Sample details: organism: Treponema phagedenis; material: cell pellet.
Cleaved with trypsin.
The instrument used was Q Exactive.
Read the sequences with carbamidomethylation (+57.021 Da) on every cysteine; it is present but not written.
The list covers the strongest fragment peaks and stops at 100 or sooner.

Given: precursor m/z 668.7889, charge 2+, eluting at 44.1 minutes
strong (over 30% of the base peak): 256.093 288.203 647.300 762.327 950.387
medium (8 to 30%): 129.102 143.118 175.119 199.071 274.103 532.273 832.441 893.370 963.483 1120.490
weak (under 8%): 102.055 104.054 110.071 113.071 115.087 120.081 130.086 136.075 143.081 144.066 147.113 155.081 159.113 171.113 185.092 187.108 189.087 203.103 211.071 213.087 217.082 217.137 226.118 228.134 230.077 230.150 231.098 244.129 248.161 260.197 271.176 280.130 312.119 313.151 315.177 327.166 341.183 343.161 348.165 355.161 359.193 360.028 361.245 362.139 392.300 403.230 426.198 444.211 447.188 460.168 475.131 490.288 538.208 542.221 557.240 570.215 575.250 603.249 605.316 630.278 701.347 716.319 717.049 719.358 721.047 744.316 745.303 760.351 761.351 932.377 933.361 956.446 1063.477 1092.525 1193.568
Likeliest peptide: DTGIGMN[Deamidated]DEDIR, almost certain
Precursor mass error: +1.5 ppm; Cleavages seen: 10 of 11; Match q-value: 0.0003; Protein match: Chaperone protein HtpG (htpG, A0AAE6M825); Neutral mass: 1335.563 Da
Explained peaks: 950.387 y8 | 288.203 y2 | 762.327 y6 | 256.093 b3-H2O | 647.300 y5 | 893.370 y7 | 199.071 b2-H2O | 532.273 y4 | 274.103 b3 | 143.118 int(GI-CO) | 1120.490 y10 | 175.119 y1 | 189.087 a2 | 217.082 b2 | 228.134 int(GIG) | 745.303 y6-NH3 | 403.230 y3 | 104.054 imm M | 933.361 y8-NH3 | 1063.477 y9 | 171.113 int(GI) | 271.176 y2-NH3 | 475.131 int(N[Deamidated]DED) | 426.198 b5-H2O | 102.055 imm E | 932.377 y8-H2O | 447.188 y7++ | 575.250 b6 | 744.316 y6-H2O | 444.211 b5 | 630.278 y5-NH3 | 557.240 b6-H2O